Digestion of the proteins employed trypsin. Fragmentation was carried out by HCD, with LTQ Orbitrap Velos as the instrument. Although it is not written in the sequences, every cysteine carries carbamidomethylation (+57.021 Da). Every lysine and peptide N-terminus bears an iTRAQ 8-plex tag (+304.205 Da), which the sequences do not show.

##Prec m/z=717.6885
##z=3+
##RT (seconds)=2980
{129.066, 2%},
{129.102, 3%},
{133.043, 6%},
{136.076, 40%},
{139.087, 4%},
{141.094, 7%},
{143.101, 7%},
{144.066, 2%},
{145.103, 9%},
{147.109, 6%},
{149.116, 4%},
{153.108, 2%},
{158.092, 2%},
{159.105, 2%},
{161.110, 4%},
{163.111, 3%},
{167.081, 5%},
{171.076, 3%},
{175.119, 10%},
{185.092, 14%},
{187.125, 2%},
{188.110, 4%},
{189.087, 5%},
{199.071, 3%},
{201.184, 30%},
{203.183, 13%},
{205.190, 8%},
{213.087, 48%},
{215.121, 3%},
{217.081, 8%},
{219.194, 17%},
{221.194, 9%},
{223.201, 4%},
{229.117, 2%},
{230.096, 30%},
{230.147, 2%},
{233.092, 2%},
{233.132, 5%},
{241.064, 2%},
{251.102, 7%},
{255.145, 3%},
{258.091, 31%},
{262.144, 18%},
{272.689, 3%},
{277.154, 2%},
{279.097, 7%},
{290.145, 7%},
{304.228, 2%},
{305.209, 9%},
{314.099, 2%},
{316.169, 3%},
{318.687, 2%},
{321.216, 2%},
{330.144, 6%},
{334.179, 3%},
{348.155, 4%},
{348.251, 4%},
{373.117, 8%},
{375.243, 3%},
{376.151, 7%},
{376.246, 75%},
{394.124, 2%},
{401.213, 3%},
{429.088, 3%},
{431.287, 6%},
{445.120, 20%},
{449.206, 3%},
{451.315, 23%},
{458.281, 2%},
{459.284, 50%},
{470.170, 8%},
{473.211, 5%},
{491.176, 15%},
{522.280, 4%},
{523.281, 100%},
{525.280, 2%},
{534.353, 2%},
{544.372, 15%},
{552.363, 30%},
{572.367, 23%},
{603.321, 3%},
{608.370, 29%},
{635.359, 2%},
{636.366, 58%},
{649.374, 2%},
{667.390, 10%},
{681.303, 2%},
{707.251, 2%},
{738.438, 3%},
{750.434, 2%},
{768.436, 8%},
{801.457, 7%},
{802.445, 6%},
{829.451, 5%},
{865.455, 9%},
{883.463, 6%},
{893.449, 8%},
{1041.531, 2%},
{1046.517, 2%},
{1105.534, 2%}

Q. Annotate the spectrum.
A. 133.043 (Imm-C(cam)) | 136.076 (Imm-Y) | 305.209 (tag ion) | 348.251 (a1) | 373.117 (int(CPD)) | 376.151 (int(PDY)) | 376.246 (b1) | 394.124 (int(DYD)) | 451.315 (y1) | 459.284 (b2-64) | 470.170 (int(PCPD)) | 491.176 (int(PDYD)) | 523.281 (b2) | 534.353 (y2-18) | 552.363 (y2) | 572.367 (b3-64) | 608.370 (a3) | 636.366 (b3) | 649.374 (y3-18) | 667.390 (y3) | 707.251 (int(PDYDTD)) | 750.434 (y4-18) | 768.436 (y4) | 829.451 (b5-64) | 865.455 (y5-18) | 883.463 (y5) | 893.449 (b5) | 1041.531 (b7-64) | 1046.517 (y6) | 1105.534 (b7)

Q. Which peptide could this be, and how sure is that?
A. AM(+15.99)LPCPDYDTDTK (0.99)

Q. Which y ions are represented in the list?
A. y1, y2, y3, y4, y5 and y6.